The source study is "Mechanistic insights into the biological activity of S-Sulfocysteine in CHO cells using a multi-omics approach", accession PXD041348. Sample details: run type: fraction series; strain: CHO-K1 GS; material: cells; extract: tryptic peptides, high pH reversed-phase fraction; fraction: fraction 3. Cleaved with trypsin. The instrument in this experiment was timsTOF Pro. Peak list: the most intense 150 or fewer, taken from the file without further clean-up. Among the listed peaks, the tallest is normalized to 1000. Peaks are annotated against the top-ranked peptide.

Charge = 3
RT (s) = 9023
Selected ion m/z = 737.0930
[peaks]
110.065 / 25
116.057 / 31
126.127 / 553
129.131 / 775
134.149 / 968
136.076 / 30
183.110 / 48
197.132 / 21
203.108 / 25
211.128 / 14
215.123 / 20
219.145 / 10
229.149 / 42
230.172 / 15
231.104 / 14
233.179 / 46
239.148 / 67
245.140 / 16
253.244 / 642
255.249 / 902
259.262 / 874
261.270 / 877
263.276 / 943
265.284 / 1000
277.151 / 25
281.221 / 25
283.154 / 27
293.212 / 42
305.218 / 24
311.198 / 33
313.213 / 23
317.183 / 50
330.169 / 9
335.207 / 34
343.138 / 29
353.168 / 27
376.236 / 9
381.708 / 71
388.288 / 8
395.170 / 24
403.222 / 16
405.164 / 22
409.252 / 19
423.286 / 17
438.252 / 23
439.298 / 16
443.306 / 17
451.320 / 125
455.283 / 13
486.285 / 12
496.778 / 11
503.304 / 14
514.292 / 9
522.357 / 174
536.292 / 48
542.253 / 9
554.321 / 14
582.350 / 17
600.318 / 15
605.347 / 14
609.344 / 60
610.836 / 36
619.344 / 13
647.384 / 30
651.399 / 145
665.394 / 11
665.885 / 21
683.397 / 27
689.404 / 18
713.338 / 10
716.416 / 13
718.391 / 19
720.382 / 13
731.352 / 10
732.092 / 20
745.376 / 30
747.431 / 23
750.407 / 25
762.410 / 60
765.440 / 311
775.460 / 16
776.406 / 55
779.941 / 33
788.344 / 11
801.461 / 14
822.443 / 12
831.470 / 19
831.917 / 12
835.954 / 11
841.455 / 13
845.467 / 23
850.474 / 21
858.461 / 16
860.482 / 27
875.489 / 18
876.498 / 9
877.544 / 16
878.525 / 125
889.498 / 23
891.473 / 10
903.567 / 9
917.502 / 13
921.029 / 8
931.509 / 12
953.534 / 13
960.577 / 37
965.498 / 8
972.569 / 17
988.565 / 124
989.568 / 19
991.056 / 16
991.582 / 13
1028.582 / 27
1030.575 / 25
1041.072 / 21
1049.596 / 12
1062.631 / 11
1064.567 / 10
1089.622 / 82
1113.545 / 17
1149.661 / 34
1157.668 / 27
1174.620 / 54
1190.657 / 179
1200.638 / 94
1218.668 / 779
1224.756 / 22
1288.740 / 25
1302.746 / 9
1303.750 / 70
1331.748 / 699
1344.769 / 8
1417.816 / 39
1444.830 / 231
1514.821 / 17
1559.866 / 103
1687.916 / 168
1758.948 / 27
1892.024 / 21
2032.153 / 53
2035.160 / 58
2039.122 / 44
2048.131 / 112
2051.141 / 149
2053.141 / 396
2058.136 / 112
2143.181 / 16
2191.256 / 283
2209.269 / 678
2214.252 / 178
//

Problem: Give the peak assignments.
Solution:
- reporter, 134.149
- b8, 1218.668
- reporter, 129.131
- b9, 1331.748
- parent, 2209.269
- reporter, 126.127
- y4, 765.440
- b10, 1444.830
- y2, 522.357
- b12, 1687.916
- y3, 651.399
- y5, 878.525
- y1, 451.320
- b6, 988.565
- b7, 1089.622
- b4²⁺, 381.708
- a9, 1303.750
- b4, 762.410
- a6, 960.577
- b11²⁺, 779.941
- b3, 647.384
- b4-NH3, 745.376
- b13, 1758.948
- y4-H2O, 747.431
- b5²⁺, 438.252
- b6 iso1, 989.568
- b5, 875.489
- b5-NH3, 858.461
- b12-NH3²⁺, 835.954
- b5 iso1, 876.498

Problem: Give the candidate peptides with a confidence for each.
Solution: [TMTpro]-ARDDLITELLNEAK[TMTpro]
Match confidence: 99%